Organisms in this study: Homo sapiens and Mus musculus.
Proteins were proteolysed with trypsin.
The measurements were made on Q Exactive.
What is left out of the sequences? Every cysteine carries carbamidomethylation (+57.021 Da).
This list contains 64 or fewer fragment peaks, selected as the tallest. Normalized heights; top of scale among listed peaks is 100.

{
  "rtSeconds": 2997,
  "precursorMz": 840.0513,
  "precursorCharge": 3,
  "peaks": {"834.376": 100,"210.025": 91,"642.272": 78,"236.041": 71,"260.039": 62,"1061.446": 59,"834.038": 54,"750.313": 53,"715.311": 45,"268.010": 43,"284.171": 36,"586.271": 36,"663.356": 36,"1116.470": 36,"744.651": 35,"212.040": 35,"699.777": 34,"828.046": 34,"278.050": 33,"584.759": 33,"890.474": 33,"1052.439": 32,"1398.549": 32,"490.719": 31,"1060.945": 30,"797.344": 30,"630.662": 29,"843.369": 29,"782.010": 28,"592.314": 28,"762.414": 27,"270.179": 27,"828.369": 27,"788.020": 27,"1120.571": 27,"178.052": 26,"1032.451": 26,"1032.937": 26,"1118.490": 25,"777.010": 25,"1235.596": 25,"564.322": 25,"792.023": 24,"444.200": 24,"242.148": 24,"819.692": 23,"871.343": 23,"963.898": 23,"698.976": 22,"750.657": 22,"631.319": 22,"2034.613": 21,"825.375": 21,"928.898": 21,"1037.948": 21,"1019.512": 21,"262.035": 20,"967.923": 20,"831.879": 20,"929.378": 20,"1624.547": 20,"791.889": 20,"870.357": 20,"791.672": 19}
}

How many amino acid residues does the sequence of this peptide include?
The peptide is 23 residues long.

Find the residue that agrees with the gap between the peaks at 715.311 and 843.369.
Peak-to-peak difference 128.058; matches glutamine (Q), residue mass 128.059.

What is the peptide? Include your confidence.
{"GVLQGHAVQETDDTSHQEAACHK": "99%"}

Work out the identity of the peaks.
| m/z | ion |
|---|---|
| 284.171 | y2 |
| 444.200 | y3 |
| 586.271 | y5 |
| 715.311 | y6 |
| 843.369 | y7 |
| 490.719 | y8++ |
| 584.759 | y10++ |
| 642.272 | y11++ |
| 1398.549 | y12 |
| 699.777 | y12++ |
| 750.313 | y13++ |
| 963.898 | y17++ |
| 1032.451 | y18++ |
| 1060.945 | y19++ |
| 270.179 | b3 |
| 592.314 | b6 |
| 663.356 | b7 |
| 762.414 | b8 |
| 890.474 | b9 |
| 1019.512 | b10 |
| 1120.571 | b11 |
| 1235.596 | b12 |
| 1037.948 | b20++ |
| 825.375 | y7-H2O |
| 870.357 | y15-NH3++ |
| 1052.439 | y19-NH3++ |
| 1116.470 | y20-NH3++ |
| 564.322 | a6 |
| 834.038 | p-H2O+++ |
| 834.376 | p-NH3+++ |
| 242.148 | int(LQ) |
| 1061.446 | y19++ isotope |